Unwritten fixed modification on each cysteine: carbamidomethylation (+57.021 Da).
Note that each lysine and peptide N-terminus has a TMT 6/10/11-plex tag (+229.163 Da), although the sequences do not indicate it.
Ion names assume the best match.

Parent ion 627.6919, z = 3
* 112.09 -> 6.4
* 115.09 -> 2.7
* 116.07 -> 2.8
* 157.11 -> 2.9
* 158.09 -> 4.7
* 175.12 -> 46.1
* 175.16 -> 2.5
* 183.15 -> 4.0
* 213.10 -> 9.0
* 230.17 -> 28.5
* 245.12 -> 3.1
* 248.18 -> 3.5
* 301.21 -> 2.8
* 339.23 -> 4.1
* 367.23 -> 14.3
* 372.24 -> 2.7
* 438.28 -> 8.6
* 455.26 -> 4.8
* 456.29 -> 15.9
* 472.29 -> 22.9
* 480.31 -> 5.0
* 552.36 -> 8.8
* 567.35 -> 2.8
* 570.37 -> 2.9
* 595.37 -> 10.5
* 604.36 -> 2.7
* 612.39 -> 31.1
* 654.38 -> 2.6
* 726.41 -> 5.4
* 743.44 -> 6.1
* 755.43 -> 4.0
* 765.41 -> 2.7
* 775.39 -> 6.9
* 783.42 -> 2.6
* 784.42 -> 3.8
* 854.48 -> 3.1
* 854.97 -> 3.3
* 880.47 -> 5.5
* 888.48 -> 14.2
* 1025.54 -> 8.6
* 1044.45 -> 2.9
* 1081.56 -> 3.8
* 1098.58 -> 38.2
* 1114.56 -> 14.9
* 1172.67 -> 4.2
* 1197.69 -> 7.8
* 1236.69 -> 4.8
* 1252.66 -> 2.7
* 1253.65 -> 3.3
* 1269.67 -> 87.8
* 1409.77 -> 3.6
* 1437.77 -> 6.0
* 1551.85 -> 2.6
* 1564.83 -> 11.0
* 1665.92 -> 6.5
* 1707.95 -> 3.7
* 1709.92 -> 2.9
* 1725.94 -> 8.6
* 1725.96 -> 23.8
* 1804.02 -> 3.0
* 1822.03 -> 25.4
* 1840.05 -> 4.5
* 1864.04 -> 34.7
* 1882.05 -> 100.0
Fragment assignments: 112.09 -> imm(R-NH3), 157.11 -> y1-H2O, 158.09 -> y1-NH3, 175.12 -> y1, 230.17 -> tag ion, 301.21 -> b1, 372.24 -> b2, 438.28 -> internal-PALR, 455.26 -> y8-H2O++, 595.37 -> y5-NH3, 612.39 -> y5, 726.41 -> b5-NH3, 743.44 -> b5, 1252.66 -> b10-NH3, 1269.67 -> b10, 1409.77 -> a12, 1437.77 -> b12
Match: AATNRPNSIDPALRR 90%
Mods: only the fixed ones; Formula: C76[13C]4H138N27[15N]O24; Mass error: -0.2 ppm; Cleavages seen: 6 of 14; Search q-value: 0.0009; Protein match: Transitional endoplasmic reticulum ATPase (VCP, P55072); Order not fixed by the main ion series: T3-R5, P6-D10, P11-A12, L13-R14

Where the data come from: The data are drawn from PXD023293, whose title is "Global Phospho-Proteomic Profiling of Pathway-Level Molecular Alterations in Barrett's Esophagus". This one is from Homo sapiens. Pilot study mapping proteome and phosphoproteome changes in Barrett's esophagus lesions versus paired adjacent normal squamous tissue and biopsies from non-Barrett's patients. Two cohorts of ten biopsies each (discovery, deeply fractionated; validation, shallow) were TMT-multiplexed, with phosphopeptide enrichment. Recorded for this sample: material: esophageal biopsy; multiplexed: Barrett's esophagus, paired adjacent normal and non-Barrett's control biopsies. Peptides were generated by digestion with trypsin. Spectra were acquired on Q Exactive HF-X. Peaks come from MaxQuant's processed lists, in which most multiply charged fragments are given as 1+.